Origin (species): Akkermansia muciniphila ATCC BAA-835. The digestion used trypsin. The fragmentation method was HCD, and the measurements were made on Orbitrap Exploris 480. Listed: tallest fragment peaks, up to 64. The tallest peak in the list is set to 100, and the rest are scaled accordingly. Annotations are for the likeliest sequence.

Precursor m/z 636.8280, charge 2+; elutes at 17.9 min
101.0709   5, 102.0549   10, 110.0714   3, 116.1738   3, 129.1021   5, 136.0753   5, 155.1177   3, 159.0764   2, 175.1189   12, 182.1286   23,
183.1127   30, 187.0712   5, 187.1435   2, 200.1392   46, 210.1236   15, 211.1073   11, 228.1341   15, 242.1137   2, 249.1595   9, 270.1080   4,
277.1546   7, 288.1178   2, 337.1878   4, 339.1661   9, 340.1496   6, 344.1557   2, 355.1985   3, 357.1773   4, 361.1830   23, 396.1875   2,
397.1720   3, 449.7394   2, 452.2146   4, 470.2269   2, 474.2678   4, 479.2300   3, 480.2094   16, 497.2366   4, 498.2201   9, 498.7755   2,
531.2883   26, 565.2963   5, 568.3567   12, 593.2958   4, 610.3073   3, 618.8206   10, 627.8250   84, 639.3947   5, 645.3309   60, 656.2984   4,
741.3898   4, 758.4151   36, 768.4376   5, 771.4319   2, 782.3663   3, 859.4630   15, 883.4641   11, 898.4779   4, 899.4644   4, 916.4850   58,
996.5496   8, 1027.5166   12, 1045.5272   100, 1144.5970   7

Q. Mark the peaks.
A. 101.0709 a1, 102.0549 E immonium, 159.0764 int. GT, 175.1189 y1, 187.0712 int. EG, 200.1392 a2, 210.1236 b2-H2O, 211.1073 b2-NH3, 228.1341 b2, 270.1080 int. EGT-H2O, 288.1178 int. EGT, 339.1661 b3-H2O, 340.1496 b3-NH3, 344.1557 y3-NH3, 357.1773 b3, 361.1830 y3, 396.1875 b4-H2O, 397.1720 b4-NH3, 449.7394 y9-H2O(2+), 474.2678 y4, 497.2366 b5-H2O, 498.2201 b5-NH3, 531.2883 y5, 627.8250 parent-H2O(2+), 645.3309 y6, 741.3898 y7-NH3, 758.4151 y7, 782.3663 b8-NH3, 859.4630 y8, 898.4779 y9-H2O, 899.4644 y9-NH3, 916.4850 y9, 1027.5166 y10-H2O, 1045.5272 y10, 1144.5970 y11

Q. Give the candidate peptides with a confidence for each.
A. QVEGTINGIGER, probability 0.90
Likely co-fragmented peptide: YLIDEAPPAKR, charge 2, m/z 636.85; its peaks: 277.1546 b2, 568.3567 y5, 639.3947 y6, 768.4376 y7, 883.4641 y8, 996.5496 y9